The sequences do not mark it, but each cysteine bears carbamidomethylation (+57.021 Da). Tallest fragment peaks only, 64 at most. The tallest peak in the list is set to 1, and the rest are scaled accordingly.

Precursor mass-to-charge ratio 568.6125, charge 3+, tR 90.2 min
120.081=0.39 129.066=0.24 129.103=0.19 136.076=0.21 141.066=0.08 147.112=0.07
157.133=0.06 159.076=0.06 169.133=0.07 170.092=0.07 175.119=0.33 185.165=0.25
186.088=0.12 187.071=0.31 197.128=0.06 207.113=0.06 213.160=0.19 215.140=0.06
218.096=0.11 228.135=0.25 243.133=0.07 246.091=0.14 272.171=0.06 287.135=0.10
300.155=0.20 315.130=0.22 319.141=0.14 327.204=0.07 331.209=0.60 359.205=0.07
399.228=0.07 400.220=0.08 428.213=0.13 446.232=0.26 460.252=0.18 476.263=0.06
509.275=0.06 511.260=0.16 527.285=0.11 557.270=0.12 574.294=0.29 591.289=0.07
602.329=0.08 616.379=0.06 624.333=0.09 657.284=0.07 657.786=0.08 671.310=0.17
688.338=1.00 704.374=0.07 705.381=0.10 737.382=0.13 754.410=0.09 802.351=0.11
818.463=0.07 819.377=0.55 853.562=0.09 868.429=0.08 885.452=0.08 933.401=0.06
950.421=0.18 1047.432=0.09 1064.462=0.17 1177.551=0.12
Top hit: GAGEIVLNMMNQDGVR
Chance of being right: 99%
Monoisotopic mass: 1702.8131 Da; Error: +1.5 ppm; Intensity explained: 72%; Backbone bonds with an ion: 13 of 15; From protein: Imidazole glycerol phosphate synthase subunit HisF (hisF, P60665); Location: 170-185; Organism: Escherichia coli; Observed mass: 1702.816 Da; Order not shown by the fragments: G1-A2, G14-V15
Interpreted peaks:
- 688.338: y6
- 331.209: y3
- 819.377: y7
- 175.119: y1
- 187.071: internal GE
- 574.294: y5
- 446.232: y4
- 228.135: internal LN
- 185.165: internal IV-28
- 129.066: b2
- 315.130: b4
- 300.155: internal GEI
- 213.160: internal IV
- 950.421: y8
- 671.310: y6-17
- 1064.462: y9
- 246.091: internal NM
- 737.382: b8-17
- 428.213: b5
- 1177.551: y10
- 186.088: b3
- 557.270: y5-17
- 802.351: y7-17
- 527.285: b6
- 218.096: internal NM-28
- 287.135: a4
- 1047.432: y9-17
- 754.410: b8
- 400.220: a5
- 868.429: b9-17
- 885.452: b9
- 243.133: internal EI
- 327.204: internal VLN
- 215.140: internal EI-28
- 159.076: internal GE-28
- 509.275: b6-18
- 933.401: y8-17

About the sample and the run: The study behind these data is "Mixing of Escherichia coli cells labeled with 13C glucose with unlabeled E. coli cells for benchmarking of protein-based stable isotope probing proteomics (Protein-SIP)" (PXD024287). Sample species: Escherichia coli. Sample details: strain: K-12; material: cell pellet; medium: M9 minimal medium with glucose. Proteins were digested with trypsin. Instrument: Q Exactive Plus (fragmentation by HCD).